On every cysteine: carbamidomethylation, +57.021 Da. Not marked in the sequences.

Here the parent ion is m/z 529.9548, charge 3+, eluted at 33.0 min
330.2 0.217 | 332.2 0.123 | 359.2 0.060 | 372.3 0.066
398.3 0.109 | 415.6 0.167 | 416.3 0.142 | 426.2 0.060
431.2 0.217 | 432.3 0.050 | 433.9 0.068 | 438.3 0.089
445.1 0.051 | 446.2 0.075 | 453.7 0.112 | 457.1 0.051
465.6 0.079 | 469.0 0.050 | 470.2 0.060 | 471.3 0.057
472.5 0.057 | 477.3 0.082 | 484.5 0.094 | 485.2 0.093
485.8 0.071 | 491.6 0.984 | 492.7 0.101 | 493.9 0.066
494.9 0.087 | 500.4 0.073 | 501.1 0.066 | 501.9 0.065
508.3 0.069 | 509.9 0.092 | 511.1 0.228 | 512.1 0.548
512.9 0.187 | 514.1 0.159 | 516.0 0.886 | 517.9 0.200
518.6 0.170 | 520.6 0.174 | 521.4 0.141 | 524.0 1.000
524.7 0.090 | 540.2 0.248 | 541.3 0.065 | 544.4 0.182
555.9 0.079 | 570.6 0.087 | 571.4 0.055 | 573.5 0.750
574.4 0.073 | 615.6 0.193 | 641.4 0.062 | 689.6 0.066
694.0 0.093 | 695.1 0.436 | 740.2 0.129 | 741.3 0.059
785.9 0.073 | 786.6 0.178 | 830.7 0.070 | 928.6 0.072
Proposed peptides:
#1 QAGWDTVSKAIVGGAK: 99%
PTMs: none; Matched intensity: 42%; Cleavages seen: 10 of 15; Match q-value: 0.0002; Neutral mass: 1586.843 Da; Order not shown by the fragments: Q1-A2, G3-W4, G13-K16
Peak identities: 332.2 -> y4, 372.3 -> y8++, 415.6 -> y9++, 426.2 -> b4-NH3, 431.2 -> y5, 432.3 -> y5 13C, 465.6 -> y10++, 516.0 -> y11++, 524.0 -> prec-H2O+++, 540.2 -> b5-H2O, 544.4 -> y6, 573.5 -> y12++, 615.6 -> y7, 695.1 -> y14++, 830.7 -> y9

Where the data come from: Organism: Staphylococcus aureus. Conditions of this sample: genotype: wild type; treatment: albumin bait; extract: albumin pull-down. Cleaved with trypsin. Instrument: LTQ Orbitrap Elite, CID. The fragment scans are low resolution (about ±0.5 m/z).